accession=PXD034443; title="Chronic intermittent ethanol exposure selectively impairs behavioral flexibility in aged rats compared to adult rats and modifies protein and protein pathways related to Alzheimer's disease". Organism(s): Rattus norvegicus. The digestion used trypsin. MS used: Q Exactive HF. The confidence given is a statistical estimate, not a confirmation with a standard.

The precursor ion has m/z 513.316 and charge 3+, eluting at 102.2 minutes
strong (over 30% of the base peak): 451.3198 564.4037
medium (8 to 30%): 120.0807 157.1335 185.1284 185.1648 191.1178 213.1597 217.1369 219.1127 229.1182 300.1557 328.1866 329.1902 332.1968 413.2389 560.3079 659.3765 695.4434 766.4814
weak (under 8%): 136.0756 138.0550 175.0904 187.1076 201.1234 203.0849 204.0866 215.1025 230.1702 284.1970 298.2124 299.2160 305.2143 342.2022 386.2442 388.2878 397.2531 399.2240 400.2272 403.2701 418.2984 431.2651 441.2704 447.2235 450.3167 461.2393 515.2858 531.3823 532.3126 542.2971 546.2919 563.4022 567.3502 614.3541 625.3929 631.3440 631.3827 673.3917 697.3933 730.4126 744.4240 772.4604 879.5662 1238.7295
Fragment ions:
ion	m/z
y1 +K[+304.2071]	451.32
y2 +I	564.40
y3 +M	695.44
y4 +A	766.48
y5 +I	879.57
b2 +FA	219.11
b3 +L	332.20
b4 +V	431.27
b5 +E	560.31
b6 +V	659.38
b7 +I	772.46
b5-H2O	542.30
a2	191.12
a4	403.27
a5	532.31
a6	631.38
internal-AL-CO	157.13
internal-AM-CO	175.09
internal-AL	185.13
internal-LV-CO	185.16
internal-VE-CO	201.12
internal-AM	203.08
internal-LV	213.16
internal-VE	229.12
internal-ALV	284.20
internal-VEV	328.19
internal-LVE	342.20
internal-ALVE	413.24
internal-LVEV	441.27
Imm-F	120.08
intact tag	305.21
What it could be:
1. FALVEVIAMIK[+304.2071] (confident, 99%)
Formula: C67[13C]7H125N13[15N]2O17S; Matched intensity: 74%; Observed mass: 1536.926 Da